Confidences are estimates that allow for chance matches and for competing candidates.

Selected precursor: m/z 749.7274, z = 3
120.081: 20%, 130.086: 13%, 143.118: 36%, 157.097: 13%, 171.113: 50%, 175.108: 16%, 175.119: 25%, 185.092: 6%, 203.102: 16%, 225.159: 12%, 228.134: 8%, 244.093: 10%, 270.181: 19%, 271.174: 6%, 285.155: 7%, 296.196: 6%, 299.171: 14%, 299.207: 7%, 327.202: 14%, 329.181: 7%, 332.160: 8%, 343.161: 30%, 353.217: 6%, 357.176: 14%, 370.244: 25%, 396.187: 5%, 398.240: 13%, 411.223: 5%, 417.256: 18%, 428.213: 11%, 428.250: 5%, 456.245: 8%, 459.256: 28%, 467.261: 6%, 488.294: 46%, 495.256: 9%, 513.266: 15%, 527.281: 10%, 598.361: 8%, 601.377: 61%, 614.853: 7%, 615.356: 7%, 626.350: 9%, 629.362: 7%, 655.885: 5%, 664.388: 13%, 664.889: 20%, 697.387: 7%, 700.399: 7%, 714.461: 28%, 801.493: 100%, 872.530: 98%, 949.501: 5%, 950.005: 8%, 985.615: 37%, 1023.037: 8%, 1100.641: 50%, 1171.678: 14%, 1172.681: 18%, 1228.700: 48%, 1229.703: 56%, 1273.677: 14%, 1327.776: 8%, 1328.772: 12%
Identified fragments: 120.081 -> imm(F) | 130.086 -> y1-NH3+ | 175.108 -> a2+ | 185.092 -> b2-H2O+ | 203.102 -> b2+ | 332.160 -> b3-H2O+ | 459.256 -> y4+ | 629.362 -> y6+ | 700.399 -> y7+ | 949.501 -> y18++ | 950.005 -> y18++ M+1 | 1023.037 -> y19++ | 1273.677 -> y12+
Peptide call: TTFSSLLSHPAYIEAGLPQSK (very likely)
Mods: none
Molecular formula: C102H159N25O32
Calculated monoisotopic mass: 2246.1583 Da
Matched intensity: 13%
Bond coverage: 6 of 20
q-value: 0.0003
From protein: tRNA-splicing endonuclease subunit Sen15 (A0A0F7SG19)
Species: Phaffia rhodozyma
Measured neutral mass: 2246.160 Da
Residues the ladder does not order: S4-H9, P10-E14, G16-L17, P18-K21

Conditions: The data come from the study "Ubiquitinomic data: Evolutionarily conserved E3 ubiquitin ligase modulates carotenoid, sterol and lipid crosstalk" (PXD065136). Sample origin: Phaffia rhodozyma. Conditions of this sample: strain: CBS 6938; material: cells; time: 12 h culture; extract: K-ε-GG ubiquitin remnant peptide enrichment. The peptides result from digestion with trypsin. Fragmentation by HCD; spectra measured on Q Exactive HF-X.